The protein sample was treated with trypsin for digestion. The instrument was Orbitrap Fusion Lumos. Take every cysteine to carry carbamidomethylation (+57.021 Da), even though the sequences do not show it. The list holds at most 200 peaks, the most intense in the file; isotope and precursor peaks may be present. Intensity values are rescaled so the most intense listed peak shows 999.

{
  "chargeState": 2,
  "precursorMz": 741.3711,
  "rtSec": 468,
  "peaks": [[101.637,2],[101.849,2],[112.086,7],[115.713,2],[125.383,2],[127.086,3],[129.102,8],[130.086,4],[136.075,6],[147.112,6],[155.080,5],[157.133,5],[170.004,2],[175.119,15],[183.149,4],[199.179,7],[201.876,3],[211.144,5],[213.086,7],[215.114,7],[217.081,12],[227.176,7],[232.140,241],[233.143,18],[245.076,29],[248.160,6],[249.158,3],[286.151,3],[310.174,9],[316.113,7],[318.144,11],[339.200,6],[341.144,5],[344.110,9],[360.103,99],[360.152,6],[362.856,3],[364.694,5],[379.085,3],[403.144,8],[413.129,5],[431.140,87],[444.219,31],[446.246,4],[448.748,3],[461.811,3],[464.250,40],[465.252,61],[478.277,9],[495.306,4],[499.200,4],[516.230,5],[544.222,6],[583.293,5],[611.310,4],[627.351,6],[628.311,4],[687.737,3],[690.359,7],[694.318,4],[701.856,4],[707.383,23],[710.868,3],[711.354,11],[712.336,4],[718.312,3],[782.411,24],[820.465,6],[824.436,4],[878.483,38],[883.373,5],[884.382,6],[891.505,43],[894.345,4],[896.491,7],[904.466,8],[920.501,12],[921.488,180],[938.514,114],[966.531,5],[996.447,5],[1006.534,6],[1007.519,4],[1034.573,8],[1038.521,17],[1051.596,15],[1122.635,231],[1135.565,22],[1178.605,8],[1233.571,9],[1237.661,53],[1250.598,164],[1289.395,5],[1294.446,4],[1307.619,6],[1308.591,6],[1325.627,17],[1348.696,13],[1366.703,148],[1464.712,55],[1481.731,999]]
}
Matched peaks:
* 175.12 = y1
* 232.14 = y2
* 444.22 = y4
* 364.69 = y6^2
* 938.51 = y8
* 1051.60 = y9
* 1122.64 = y10
* 1237.66 = y11
* 1366.70 = y12
* 245.08 = b2
* 360.10 = b3
* 431.14 = b4
* 544.22 = b5
* 1038.52 = b9
* 1135.57 = b10
* 1250.60 = b11
* 1307.62 = b12
* 215.11 = y2-NH3
* 583.29 = y5-NH3
* 711.35 = y6-NH3
* 824.44 = y7-NH3
* 920.50 = y8-H2O
* 921.49 = y8-NH3
* 1034.57 = y9-NH3
* 1348.70 = y12-H2O
* 413.13 = b4-H2O
* 1233.57 = b11-NH3
* 217.08 = a2
* 403.14 = a4
* 516.23 = a5
* 1481.73 = parent
* 183.15 = int LP-CO
* 211.14 = int LP
* 213.09 = int PD
* 316.11 = int EDA
* 339.20 = int PLQ
* 495.31 = int PLQR
* 707.38 = int PLQRPD
* 112.09 = Imm-R-NH3
* 233.14 = y2+i
Shortlist:
  DEDALPLQRPDGR	99%
Matched intensity: 83%
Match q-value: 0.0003
Precursor neutral mass: 1480.728 Da